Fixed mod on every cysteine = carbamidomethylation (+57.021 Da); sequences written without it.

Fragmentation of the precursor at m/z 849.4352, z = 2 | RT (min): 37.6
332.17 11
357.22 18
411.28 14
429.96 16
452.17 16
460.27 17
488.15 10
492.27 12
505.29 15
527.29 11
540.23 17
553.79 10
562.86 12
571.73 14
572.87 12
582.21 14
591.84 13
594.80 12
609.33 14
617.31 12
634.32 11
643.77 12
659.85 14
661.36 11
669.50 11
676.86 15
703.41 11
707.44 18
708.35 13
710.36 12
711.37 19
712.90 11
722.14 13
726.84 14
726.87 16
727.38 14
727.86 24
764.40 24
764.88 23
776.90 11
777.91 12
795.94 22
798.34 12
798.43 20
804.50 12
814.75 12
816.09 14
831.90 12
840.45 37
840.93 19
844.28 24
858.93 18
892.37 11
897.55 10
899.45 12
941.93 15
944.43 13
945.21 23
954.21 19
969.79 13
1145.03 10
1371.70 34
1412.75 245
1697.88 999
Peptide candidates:
1. AVDPFSKKDWYDVK - possible, 60%
Assigned peaks:
1412.75 y(11)
840.93 p-NH3++
727.38 b(7)-H2O
726.84 b(12)++
710.36 y(5)

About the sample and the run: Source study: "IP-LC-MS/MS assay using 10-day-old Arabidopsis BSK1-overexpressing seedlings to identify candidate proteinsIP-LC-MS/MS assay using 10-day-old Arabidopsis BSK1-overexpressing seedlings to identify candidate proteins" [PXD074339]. In terms of species, the sample is from Arabidopsis thaliana. Sample details: material: seedlings; time: 10 days; extract: anti-GFP immunoprecipitation. Enzyme: trypsin. Acquired on timsTOF Pro with CID.